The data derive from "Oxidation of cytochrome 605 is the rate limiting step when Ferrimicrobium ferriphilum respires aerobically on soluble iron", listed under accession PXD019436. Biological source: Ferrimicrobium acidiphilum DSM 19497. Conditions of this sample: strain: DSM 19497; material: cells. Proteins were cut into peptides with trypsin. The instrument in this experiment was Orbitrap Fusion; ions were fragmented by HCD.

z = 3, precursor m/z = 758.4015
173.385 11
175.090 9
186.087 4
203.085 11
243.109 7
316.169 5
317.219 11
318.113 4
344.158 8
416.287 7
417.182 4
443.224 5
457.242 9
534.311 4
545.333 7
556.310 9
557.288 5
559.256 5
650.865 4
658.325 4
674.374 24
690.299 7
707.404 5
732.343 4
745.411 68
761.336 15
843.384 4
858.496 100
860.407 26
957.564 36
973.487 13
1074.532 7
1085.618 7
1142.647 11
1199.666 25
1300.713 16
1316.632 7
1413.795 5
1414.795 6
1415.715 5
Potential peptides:
  AMLQDMAVLTGGQVIAEEVGLK: 99%
Precursor mass error: +0.9 ppm
Explained intensity: 91%
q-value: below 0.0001
Protein match: Chaperonin GroEL (groEL2, A0A0D8FX83)
Location: 285-306
Protein's organism: Ferrimicrobium acidiphilum
Observed mass: 2272.183 Da
Identified fragments: 317.219 [y3], 416.287 [y4], 545.333 [y5], 674.374 [y6], 745.411 [y7], 858.496 [y8], 957.564 [y9], 1085.618 [y10], 1142.647 [y11], 1199.666 [y12], 1300.713 [y13], 650.865 [y13++], 1413.795 [y14], 707.404 [y14++], 203.085 [b2], 316.169 [b3], 559.256 [b5], 690.299 [b6], 761.336 [b7], 860.407 [b8], 973.487 [b9], 1074.532 [b10], 1316.632 [b13], 1415.715 [b14], 534.311 [y10-H2O++], 843.384 [b8-NH3], 175.090 [a2], 186.087 [internal GQ], 243.109 [internal GGQ], 318.113 [internal DMA], 344.158 [internal TGGQ], 417.182 [internal DMAV], 1414.795 [y14 13C]